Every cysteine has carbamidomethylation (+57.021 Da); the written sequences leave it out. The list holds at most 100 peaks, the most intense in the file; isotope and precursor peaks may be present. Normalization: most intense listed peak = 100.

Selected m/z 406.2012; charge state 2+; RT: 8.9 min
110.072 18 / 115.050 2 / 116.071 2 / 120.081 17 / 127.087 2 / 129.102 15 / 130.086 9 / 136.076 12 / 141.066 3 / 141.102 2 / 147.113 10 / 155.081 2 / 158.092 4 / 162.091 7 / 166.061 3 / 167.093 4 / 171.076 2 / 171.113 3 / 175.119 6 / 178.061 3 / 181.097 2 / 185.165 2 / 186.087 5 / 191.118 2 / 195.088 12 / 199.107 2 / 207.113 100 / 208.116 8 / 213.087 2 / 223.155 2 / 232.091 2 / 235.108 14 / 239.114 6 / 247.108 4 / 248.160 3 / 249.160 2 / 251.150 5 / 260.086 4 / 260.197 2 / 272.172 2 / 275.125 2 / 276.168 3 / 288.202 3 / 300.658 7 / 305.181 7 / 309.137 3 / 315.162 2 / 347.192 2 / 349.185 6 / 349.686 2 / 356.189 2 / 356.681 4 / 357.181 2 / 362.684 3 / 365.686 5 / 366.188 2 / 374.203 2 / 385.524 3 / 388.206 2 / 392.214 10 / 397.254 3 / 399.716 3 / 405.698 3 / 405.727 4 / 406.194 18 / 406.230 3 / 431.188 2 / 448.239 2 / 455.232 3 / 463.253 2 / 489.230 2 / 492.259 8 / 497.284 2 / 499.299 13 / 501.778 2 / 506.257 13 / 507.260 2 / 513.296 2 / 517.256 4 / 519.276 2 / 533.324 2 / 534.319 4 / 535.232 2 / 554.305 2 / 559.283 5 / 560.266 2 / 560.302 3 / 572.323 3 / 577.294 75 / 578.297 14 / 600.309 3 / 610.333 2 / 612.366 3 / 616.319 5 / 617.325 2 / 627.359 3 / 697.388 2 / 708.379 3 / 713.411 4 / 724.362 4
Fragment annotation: y1 = 147.113, y2 = 248.160, y3 = 305.181, y4 = 392.214, y5 = 506.257, y6 = 577.294, y7 = 724.362, y7++ = 362.684, b2 = 235.108, y1-H2O = 129.102, y1-NH3 = 130.086, y4-H2O = 374.203, y5-NH3 = 489.230, y6-H2O = 559.283, y6-NH3 = 560.266, a2 = 207.113, int(AN-CO) = 158.092, int(AN) = 186.087, Imm-F = 120.081, a2 isotope = 208.116, y5 isotope = 507.260, y6 isotope = 578.297
Interpretation: SFANSGTK
Confidence in the match: confident, 99%
Elemental formula: C34H54N10O13
Calculated mass: 810.3872 Da
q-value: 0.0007
Protein: Arm repeat-containing protein (A0A0F7STL7)
Location: 113-120
Organism: Phaffia rhodozyma
Measured neutral mass: 810.388 Da

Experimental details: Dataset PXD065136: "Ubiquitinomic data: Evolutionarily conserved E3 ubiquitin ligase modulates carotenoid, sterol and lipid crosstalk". organism=Phaffia rhodozyma. The protease used was trypsin. Setup: Q Exactive HF-X, HCD.